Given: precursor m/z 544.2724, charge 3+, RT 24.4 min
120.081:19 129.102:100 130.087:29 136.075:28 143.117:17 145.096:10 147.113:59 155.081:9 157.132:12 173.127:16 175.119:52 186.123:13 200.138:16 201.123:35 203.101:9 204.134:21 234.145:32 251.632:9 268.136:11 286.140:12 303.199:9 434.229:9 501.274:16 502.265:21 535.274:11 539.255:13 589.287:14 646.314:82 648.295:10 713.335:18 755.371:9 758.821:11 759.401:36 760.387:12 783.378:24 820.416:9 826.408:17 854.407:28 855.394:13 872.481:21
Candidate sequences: {"DKDGNTQILGSPTER": "high"}
Theoretical neutral mass: 1629.7958 Da | Explained intensity: 32% | Bonds covered: 6 of 14
Peak assignments: 175.119 (y1), 251.632 (y4^2+), 286.140 (y5-H2O^2+), 502.265 (y4), 589.287 (y5), 646.314 (y6), 759.401 (y7), 854.407 (b8-H2O), 855.394 (b8-NH3), 872.481 (y8)

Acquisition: Organism: Arabidopsis thaliana. The peptides come from proteins digested with trypsin. Peptides were fragmented with HCD and the spectra were recorded on Orbitrap Exploris 480.